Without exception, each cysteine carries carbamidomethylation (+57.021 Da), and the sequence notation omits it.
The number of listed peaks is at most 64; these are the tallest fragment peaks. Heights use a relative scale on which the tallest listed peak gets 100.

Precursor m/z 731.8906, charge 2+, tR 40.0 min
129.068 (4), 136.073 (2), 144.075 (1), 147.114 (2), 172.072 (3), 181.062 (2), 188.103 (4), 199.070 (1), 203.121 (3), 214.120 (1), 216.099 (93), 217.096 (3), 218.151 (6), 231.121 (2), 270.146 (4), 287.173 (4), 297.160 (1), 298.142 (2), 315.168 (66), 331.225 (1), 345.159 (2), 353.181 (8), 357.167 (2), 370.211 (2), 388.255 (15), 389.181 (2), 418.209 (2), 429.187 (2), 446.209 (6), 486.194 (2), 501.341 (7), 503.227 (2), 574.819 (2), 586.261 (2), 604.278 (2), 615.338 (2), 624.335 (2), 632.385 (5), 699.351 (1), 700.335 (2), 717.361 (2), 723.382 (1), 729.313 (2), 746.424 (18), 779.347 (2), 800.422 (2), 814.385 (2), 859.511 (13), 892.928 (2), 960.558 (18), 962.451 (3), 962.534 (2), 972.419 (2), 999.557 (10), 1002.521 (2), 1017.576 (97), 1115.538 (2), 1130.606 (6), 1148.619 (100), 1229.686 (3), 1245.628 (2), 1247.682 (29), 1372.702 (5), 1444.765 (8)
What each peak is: y1 +K = 147.114; y2 +A = 218.151; y4 +GL = 388.255; y5 +L = 501.341; y6 +M = 632.385; y7 +N = 746.424; y8 +L = 859.511; y9 +T = 960.558; y10 +G = 1017.576; y11 +M = 1148.619; y11++ = 574.819; y12 +V = 1247.682; b2 +TN = 216.099; b3 +V = 315.168; b4 +M = 446.209; b5 +G = 503.227; b6 +T = 604.278; b7 +L = 717.361; b9 +NM = 962.451; b12 +LGL = 1245.628; y10-H2O = 999.557; y11-H2O = 1130.606; y12-H2O = 1229.686; y12-H2O++ = 615.338; b2-NH3 = 199.070; b3-H2O = 297.160; b3-NH3 = 298.142; b4-NH3 = 429.187; b6-H2O = 586.261; b7-H2O = 699.351; b7-NH3 = 700.335; b8-NH3 = 814.385; b11-NH3 = 1115.538; a2 = 188.103; a3 = 287.173; precursor-NH3++ = 723.382; internal NV = 214.120; internal NVM = 345.159
Match: TNVMGTLNMLGLAK, very strong
Modifications: none
Calculated mass: 1461.7684 Da
Backbone bonds with an ion: 11 of 13
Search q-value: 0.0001
Source protein: UDP-glucuronate decarboxylase (CEY00_Acc03670, A0A2R6RTC5)
Protein positions: 117-130
Organism: Actinidia chinensis
Neutral mass: 1461.767 Da
Stretches of unproven order: T1-N2, G11-L12

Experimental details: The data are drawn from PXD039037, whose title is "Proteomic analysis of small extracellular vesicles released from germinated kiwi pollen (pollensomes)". The sample originates from Actinidia chinensis. Conditions of this sample: material: extracellular vesicles from pollen; treatment: germinated pollen; medium: germination medium (10% sucrose, boric acid, calcium nitrate). Protease for the digest: trypsin. Instrument used: TripleTOF 6600.